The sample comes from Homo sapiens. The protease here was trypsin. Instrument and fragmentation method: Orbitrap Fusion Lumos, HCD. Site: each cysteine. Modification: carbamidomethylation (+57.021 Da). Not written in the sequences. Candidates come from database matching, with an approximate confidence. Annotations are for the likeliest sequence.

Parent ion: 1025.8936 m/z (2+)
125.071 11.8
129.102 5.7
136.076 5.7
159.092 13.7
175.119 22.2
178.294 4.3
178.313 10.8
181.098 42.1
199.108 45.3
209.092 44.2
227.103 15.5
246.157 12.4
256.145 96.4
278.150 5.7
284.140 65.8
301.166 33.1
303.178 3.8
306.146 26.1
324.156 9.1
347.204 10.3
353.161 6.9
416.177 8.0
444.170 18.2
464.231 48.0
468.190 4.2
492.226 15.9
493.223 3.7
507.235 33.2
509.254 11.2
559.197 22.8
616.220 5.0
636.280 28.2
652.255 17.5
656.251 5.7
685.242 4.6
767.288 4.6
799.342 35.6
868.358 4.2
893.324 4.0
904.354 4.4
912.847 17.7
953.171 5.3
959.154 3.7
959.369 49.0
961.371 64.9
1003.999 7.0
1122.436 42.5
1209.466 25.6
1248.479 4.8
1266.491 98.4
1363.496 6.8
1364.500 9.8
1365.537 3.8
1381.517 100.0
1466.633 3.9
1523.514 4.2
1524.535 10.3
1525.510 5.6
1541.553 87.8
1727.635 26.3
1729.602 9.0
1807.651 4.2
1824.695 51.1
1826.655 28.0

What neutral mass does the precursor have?
2049.773 Da, obtained as 2 × (m/z − 1.00728).

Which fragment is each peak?
- 175.119: y1 +R
- 246.157: y2 +A
- 347.204: y3 +T
- 507.235: y4 +C
- 636.280: y5 +E
- 799.342: y6 +Y
- 959.369: y7 +C
- 1122.436: y8 +Y
- 1209.466: y9 +S
- 1266.491: y10 +G
- 1381.517: y11 +D
- 1541.553: y12 +C
- 1727.635: y13 +W
- 1824.695: y14 +P
- 912.847: y14++
- 961.371: y15++ +P
- 227.103: b2 +EP
- 324.156: b3 +P
- 1248.479: y10-H2O
- 1363.496: y11-H2O
- 1364.500: y11-NH3
- 1524.535: y12-NH3
- 1807.651: y14-NH3
- 209.092: b2-H2O
- 306.146: b3-H2O
- 492.226: b4-H2O
- 652.255: b5-H2O
- 767.288: b6-H2O
- 199.108: a2
- 256.145: int(PW-CO)
- 284.140: int(PW)
- 444.170: int(PWC)
- 559.197: int(PWCD)
- 616.220: int(PWCDG)
- 656.251: int(PPWCD)
- 136.076: imm Y
- 159.092: imm W

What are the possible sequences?
EPPWCDGSYCYECTAR
Estimated probability: 99%
Alternatives: none close

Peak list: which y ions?
y1, y2, y3, y4, y5, y6, y7, y8, y9, y10, y11, y12, y13, y14 and y15.

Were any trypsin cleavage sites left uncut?
Missed sites: 0.